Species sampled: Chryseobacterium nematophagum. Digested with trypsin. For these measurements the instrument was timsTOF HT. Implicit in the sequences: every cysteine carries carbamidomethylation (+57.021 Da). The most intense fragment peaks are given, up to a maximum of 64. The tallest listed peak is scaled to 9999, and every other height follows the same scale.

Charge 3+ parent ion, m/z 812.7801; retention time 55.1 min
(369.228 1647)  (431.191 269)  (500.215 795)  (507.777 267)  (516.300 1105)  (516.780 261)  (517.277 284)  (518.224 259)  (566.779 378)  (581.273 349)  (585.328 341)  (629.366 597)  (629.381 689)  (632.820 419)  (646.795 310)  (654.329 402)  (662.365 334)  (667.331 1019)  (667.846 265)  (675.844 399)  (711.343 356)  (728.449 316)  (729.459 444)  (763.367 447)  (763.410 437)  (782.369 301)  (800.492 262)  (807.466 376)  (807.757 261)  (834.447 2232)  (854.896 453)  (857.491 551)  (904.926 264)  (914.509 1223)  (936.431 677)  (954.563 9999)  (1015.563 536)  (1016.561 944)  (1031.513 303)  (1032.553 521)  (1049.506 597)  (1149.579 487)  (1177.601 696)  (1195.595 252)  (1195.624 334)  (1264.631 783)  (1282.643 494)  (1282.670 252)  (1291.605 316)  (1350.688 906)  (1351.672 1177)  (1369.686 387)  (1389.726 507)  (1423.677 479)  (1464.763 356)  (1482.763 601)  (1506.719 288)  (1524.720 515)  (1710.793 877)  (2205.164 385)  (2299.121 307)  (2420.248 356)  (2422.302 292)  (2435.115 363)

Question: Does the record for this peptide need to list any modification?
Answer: No modifications to list.

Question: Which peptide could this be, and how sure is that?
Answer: RFTGTVTAPTYSSIPGALQDILK, 0.99

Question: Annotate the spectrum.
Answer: 729.459 [y(6)] | 800.492 [y(7)] | 954.563 [y(9)] | 1016.561 [y(20)²⁺] | 662.365 [b(6)] | 763.410 [b(7)] | 834.447 [b(8)] | 1032.553 [b(10)] | 516.780 [b(10)²⁺] | 1195.624 [b(11)] | 1282.643 [b(12)] | 1369.686 [b(13)] | 1482.763 [b(14)] | 507.777 [b(10)-H2O²⁺] | 1177.601 [b(11)-H2O] | 1264.631 [b(12)-H2O] | 632.820 [b(12)-H2O²⁺] | 1351.672 [b(13)-H2O] | 1464.763 [b(14)-H2O] | 517.277 [b(10)²⁺ iso1]